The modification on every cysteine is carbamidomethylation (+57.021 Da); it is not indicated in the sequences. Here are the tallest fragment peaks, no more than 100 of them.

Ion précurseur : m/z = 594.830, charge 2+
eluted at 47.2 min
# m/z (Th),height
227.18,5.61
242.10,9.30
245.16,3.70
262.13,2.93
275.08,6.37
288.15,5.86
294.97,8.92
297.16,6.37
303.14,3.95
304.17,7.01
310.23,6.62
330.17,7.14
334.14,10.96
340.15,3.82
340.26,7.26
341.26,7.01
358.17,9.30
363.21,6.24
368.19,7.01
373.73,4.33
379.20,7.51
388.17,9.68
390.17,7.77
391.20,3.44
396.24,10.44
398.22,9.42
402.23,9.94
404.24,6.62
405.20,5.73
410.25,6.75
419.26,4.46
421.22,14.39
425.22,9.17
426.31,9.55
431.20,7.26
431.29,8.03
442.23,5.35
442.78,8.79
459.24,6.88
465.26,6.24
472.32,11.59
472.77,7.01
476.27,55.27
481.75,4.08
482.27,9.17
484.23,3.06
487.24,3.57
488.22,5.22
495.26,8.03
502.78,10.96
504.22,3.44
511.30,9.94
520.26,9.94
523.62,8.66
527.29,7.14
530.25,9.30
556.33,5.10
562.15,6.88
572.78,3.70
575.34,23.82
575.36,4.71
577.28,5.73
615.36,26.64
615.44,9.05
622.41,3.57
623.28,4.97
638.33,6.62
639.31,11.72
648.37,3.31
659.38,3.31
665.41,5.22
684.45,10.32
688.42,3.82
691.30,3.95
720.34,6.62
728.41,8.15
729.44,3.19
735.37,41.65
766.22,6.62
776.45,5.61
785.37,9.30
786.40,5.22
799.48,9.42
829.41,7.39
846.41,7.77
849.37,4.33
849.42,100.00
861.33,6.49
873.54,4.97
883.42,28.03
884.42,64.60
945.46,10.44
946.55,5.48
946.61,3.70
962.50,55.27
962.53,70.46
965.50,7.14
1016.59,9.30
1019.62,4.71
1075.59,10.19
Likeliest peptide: LILNCVGPFR
Confidence: confident
Mods: only the fixed ones | Molecular formula: C54H89N15O13S | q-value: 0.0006 | Neutral mass: 1187.645 Da
Annotation:
m/z 227.18: b2
m/z 340.26: b3
m/z 368.19: y6^2+
m/z 388.17: internal-LNC
m/z 425.22: y7^2+
m/z 459.24: y4-NH3
m/z 476.27: y4
m/z 481.75: y8^2+
m/z 487.24: internal-LNCV
m/z 575.34: y5
m/z 735.37: y6
m/z 849.42: y7
m/z 945.46: y8-NH3
m/z 962.50: y8
m/z 1075.59: y9

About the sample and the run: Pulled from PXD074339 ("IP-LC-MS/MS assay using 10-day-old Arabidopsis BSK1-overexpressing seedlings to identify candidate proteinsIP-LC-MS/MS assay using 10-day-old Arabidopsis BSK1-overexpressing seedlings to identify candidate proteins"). Sample species: Arabidopsis thaliana. Conditions of this sample: material: seedlings; time: 10 days; extract: anti-GFP immunoprecipitation. Proteins were subjected to digestion with trypsin. Fragment spectra were generated by CID and measured on timsTOF Pro.